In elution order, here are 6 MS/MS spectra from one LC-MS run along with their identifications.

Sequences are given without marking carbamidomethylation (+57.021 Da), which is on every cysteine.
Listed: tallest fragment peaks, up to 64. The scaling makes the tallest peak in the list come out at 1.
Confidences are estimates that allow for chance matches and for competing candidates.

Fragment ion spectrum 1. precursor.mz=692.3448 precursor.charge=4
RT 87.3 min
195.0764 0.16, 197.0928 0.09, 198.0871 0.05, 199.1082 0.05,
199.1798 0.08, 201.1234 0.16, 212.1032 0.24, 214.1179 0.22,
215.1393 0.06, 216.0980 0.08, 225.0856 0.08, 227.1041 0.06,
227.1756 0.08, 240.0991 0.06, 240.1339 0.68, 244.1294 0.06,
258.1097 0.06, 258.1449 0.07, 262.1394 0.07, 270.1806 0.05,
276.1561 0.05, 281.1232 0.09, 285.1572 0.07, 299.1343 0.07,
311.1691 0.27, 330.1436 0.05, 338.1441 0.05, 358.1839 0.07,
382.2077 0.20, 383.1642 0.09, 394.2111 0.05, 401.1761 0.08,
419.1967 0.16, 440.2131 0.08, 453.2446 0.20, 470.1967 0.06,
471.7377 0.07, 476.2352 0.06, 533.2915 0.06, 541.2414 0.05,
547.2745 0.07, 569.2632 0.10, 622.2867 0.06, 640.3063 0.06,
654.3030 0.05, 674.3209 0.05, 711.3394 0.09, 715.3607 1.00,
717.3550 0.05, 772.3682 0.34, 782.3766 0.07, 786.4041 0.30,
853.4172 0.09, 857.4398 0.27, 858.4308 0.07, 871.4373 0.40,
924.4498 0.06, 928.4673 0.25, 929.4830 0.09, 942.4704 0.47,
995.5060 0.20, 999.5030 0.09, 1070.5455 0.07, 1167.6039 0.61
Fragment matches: 276.1561 = y2 +EK; 476.2352 = y4 +AE; 547.2745 = y5 +A; 715.3607 = y7 +PA; 358.1839 = y7 2+; 786.4041 = y8 +A; 857.4398 = y9 +A; 928.4673 = y10 +A; 999.5030 = y11 +A; 1070.5455 = y12 +A; 1167.6039 = y13 +P; 419.1967 = b4; 772.3682 = b9; 871.4373 = b10 +V; 942.4704 = b11 +A; 258.1449 = y2-H2O; 853.4172 = b10-H2O; 924.4498 = b11-H2O; 198.0871 = SAG-H2O internal; 214.1179 = AAA internal; 216.0980 = SAG internal; 240.1339 = AAP internal; 270.1806 = VAV internal; 285.1572 = GGAV internal; 311.1691 = AAPA internal; 382.2077 = PAAAA internal; 440.2131 = PAAAE internal; 453.2446 = PAGGAV internal
Top candidate: LASM[+15.9949]PAGGAVAVSAGGGSAAPAAAAAPAAAEEK (prob. 90%)
Calculated monoisotopic mass: 2765.3654 Da | Bond coverage: 14 of 32 | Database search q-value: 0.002 | Residues whose order the peaks leave open: L1-M4, P5-A9, V12-A20, P27-A28, A30-E31, E32-K33

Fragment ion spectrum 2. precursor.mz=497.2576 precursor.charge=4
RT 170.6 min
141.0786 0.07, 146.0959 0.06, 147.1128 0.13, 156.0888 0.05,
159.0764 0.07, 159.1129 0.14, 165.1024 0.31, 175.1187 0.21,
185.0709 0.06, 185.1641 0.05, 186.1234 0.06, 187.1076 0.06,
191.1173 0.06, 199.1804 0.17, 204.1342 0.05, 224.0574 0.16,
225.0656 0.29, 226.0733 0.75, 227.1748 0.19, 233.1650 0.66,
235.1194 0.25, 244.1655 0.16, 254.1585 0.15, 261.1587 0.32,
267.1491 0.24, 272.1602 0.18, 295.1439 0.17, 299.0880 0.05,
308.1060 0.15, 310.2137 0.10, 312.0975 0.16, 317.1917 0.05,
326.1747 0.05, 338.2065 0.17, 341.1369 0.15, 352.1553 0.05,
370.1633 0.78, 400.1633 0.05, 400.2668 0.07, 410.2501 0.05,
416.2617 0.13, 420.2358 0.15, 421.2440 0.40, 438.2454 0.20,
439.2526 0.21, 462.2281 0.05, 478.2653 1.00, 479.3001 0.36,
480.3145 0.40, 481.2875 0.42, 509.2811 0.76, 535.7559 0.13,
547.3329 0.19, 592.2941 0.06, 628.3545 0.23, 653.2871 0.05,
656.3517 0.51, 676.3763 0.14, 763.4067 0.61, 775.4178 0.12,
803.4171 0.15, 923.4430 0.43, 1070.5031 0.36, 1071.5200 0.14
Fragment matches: 147.1128 = y1 +K; 244.1655 = y2 +P; 400.2668 = y3 +R; 547.3329 = y4 +F; 676.3763 = y5 +E; 763.4067 = y6 +S; 923.4430 = y7 +C; 462.2281 = y7 2+; 1070.5031 = y8 +F; 535.7559 = y8 2+; 592.2941 = y9 2+ +L; 254.1585 = b2 +RP; 438.2454 = b4 +PS; 509.2811 = b5 +A; 656.3517 = b6 +F; 803.4171 = b7 +F; 420.2358 = b4-H2O; 410.2501 = a4; 481.2875 = a5; 628.3545 = a6; 775.4178 = a7
Top candidate: RPPSAFFLFCSEFRPK (prob. 99%)
Calculated monoisotopic mass: 1984.9982 Da | Bond coverage: 13 of 15 | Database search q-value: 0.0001 | Residues whose order the peaks leave open: R1-P2, P3-S4

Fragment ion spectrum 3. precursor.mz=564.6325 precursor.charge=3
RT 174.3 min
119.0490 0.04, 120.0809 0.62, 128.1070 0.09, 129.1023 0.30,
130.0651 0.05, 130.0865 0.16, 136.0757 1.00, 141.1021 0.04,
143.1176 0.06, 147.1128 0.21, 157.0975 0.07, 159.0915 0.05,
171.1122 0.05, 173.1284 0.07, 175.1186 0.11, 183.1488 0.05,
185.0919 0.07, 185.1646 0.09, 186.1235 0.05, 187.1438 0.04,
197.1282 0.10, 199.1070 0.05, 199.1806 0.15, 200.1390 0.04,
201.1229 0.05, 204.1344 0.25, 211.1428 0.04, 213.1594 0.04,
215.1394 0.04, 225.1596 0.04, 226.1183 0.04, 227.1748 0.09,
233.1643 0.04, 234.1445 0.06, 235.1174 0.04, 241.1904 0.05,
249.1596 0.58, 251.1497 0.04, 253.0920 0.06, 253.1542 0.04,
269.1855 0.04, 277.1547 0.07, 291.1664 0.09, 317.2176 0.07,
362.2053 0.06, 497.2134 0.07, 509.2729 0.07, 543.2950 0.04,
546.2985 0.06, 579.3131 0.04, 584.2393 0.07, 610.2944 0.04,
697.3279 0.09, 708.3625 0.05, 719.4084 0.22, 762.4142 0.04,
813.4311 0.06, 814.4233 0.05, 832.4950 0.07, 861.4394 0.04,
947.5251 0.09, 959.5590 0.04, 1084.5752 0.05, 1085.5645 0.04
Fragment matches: 147.1128 = y1 +K; 234.1445 = y2 +S; 291.1664 = y3 +G; 362.2053 = y4 +A; 509.2729 = y5 +F; 719.4084 = y7 +PL; 832.4950 = y8 +I; 947.5251 = y9 +D; 1084.5752 = y10 +H; 708.3625 = y13 2+ +SPF; 277.1547 = b2 +YI; 129.1023 = y1-H2O; 130.0865 = y1-NH3; 249.1596 = a2; 157.0975 = SP-CO internal; 173.1284 = IS-CO internal; 183.1488 = IP-CO internal; 185.0919 = SP internal; 201.1229 = IS internal; 211.1428 = IP internal; 253.0920 = HD internal; 497.2134 = PFHD internal; 610.2944 = PFHDI internal; 120.0809 = immonium F; 136.0757 = immonium Y
Top candidate: YISPFHDIPLFAGSK (prob. 99%)
Calculated monoisotopic mass: 1690.8719 Da | Bond coverage: 10 of 14 | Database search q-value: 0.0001 | Residues whose order the peaks leave open: Y1-I2, S3-F5, P9-L10

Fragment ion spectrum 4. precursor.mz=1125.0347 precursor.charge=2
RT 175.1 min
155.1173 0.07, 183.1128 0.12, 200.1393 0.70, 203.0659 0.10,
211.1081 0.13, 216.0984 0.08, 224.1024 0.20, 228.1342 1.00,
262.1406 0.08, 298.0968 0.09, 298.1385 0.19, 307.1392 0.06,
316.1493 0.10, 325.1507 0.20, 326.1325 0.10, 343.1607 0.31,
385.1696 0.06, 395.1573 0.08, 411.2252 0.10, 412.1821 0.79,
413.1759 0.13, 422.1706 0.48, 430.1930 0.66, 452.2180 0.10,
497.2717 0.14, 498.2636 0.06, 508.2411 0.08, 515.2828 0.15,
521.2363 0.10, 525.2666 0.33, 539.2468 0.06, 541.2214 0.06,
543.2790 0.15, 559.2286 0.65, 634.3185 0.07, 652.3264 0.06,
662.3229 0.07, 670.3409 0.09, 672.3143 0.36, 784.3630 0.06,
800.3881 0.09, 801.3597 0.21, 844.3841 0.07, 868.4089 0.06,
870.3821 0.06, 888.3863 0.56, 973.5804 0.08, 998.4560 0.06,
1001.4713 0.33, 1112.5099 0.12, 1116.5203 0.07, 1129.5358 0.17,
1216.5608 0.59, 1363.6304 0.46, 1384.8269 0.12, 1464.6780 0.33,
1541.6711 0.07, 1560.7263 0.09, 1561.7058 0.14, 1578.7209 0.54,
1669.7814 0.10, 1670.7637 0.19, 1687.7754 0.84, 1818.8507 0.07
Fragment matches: 262.1406 = y2 +DK; 422.1706 = y3 +C; 559.2286 = y4 +H; 672.3143 = y5 +L; 801.3597 = y6 +E; 888.3863 = y7 +S; 1001.4713 = y8 +L; 1129.5358 = y9 +Q; 1216.5608 = y10 +S; 1363.6304 = y11 +F; 1464.6780 = y12 +T; 1578.7209 = y13 +N; 228.1342 = b2 +NL; 343.1607 = b3 +D; 430.1930 = b4 +S; 543.2790 = b5 +I; 541.2214 = y4-H2O; 870.3821 = y7-H2O; 1112.5099 = y9-NH3; 1561.7058 = y13-NH3; 211.1081 = b2-NH3; 325.1507 = b3-H2O; 326.1325 = b3-NH3; 412.1821 = b4-H2O; 525.2666 = b5-H2O; 200.1393 = a2; 515.2828 = a5; 203.0659 = DS internal; 216.0984 = NT internal; 298.0968 = HC internal; 298.1385 = LDS-H2O internal; 316.1493 = LDS internal
Top candidate: NLDSIKNTFSQLSELHCDK (prob. 90%)
Calculated monoisotopic mass: 2248.0794 Da | Bond coverage: 16 of 18 | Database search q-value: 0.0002 | Residues whose order the peaks leave open: N1-L2, D18-K19

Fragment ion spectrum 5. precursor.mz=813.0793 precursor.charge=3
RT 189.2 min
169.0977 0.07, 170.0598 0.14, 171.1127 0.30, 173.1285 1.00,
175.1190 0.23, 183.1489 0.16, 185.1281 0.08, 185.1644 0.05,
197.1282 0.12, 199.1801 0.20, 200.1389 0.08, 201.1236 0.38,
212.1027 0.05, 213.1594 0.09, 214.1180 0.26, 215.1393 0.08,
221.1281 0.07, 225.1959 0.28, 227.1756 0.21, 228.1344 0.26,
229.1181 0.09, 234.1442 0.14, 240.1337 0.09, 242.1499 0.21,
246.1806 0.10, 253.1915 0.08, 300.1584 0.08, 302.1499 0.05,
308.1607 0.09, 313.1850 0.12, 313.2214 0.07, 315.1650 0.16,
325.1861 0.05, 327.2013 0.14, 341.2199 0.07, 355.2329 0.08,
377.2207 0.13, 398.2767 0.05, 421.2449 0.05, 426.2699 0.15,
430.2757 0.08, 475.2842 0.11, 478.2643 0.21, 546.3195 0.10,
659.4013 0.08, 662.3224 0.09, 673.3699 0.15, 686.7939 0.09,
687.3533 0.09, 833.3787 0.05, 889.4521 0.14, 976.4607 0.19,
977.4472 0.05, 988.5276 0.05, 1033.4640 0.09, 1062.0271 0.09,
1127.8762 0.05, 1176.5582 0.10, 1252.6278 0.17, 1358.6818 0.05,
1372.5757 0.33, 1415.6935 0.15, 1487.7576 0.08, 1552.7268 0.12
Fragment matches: 246.1806 = y2 +VK; 377.2207 = y3 +M; 1252.6278 = y11; 1415.6935 = y12 +Y; 1552.7268 = y13 +H; 1062.0271 = y19 2+; 201.1236 = b2 +SI; 315.1650 = b3 +N; 173.1285 = a2; 228.1344 = LGG internal; 325.1861 = INP internal
Top candidate: SINPLGGFVHYGEVTNDFIMVK (prob. 90%)
Calculated monoisotopic mass: 2436.2148 Da | Bond coverage: 7 of 21 | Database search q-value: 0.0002 | Residues whose order the peaks leave open: S1-I2, P4-V9, G12-I19, V21-K22

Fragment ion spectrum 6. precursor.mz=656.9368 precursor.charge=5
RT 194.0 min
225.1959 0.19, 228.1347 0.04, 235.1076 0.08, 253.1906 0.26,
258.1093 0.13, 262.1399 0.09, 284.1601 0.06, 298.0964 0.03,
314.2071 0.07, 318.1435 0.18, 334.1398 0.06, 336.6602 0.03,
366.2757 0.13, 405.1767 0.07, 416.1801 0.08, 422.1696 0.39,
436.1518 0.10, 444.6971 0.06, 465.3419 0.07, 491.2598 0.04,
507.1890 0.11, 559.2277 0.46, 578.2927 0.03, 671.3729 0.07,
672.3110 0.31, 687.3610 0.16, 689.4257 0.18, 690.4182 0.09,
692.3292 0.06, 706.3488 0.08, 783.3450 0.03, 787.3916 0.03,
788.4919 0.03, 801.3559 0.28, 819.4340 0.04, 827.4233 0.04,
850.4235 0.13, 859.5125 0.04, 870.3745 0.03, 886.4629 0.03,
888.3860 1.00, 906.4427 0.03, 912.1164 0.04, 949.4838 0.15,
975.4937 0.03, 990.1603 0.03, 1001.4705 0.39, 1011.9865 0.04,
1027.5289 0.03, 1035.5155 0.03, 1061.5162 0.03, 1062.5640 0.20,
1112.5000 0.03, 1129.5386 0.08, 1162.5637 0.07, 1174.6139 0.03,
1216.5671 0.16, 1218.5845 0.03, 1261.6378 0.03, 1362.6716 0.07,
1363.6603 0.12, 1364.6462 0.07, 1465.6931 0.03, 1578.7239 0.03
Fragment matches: 262.1399 = y2 +DK; 422.1696 = y3 +C; 559.2277 = y4 +H; 672.3110 = y5 +L; 336.6602 = y5 2+; 801.3559 = y6 +E; 888.3860 = y7 +S; 444.6971 = y7 2+; 1001.4705 = y8 +L; 1129.5386 = y9 +Q; 1216.5671 = y10 +S; 1578.7239 = y13 +NTF; 314.2071 = b3 +VLT; 783.3450 = y6-H2O; 870.3745 = y7-H2O; 1112.5000 = y9-NH3; 787.3916 = b8-H2O; 886.4629 = b9-H2O; 228.1347 = NL internal; 235.1076 = SF internal; 258.1093 = GEA internal; 298.0964 = HC internal; 334.1398 = FGE internal; 405.1767 = FGEA internal; 491.2598 = KNTF internal
Top candidate: VLTSFGEAVKNLDSIKNTFSQLSELHCDK (prob. 90%)
Calculated monoisotopic mass: 3279.6445 Da | Bond coverage: 11 of 28 | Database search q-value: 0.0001 | Residues whose order the peaks leave open: V1-T3, S4-K16, N17-F19, D28-K29

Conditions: Taxon: Taeniopygia guttata. Experimental condition: run type: fraction series; extract: RIPA buffer protein extract, SDS-PAGE in-gel tryptic digest. Proteins were digested with trypsin. The mass spectrometer used was Q Exactive, with HCD as the fragmentation method.